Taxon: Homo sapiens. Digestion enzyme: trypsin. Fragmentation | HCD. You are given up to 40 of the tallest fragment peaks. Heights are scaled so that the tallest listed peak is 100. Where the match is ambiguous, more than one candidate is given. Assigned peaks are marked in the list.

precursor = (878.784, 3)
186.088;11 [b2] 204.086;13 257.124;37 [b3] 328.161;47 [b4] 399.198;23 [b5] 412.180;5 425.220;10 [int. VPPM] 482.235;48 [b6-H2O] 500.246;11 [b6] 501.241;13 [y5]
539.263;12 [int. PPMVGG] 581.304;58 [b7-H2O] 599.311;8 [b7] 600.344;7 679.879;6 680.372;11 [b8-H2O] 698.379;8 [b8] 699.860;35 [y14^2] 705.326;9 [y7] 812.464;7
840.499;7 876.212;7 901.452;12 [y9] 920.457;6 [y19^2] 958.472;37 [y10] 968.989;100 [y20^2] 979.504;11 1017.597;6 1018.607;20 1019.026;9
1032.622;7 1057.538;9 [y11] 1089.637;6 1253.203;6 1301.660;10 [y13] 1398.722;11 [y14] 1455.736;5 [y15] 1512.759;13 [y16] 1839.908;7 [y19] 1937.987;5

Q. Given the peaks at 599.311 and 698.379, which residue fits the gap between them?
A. The difference is 99.068, which corresponds to valine (V), residue mass 99.068.

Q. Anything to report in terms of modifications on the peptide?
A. Yes. Mods: carbamylation on the N-terminus.

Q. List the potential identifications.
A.
1. [Carbamyl]-AAAAATVVPPMVGGPPFVGPVGFGPGDR | confident, 99%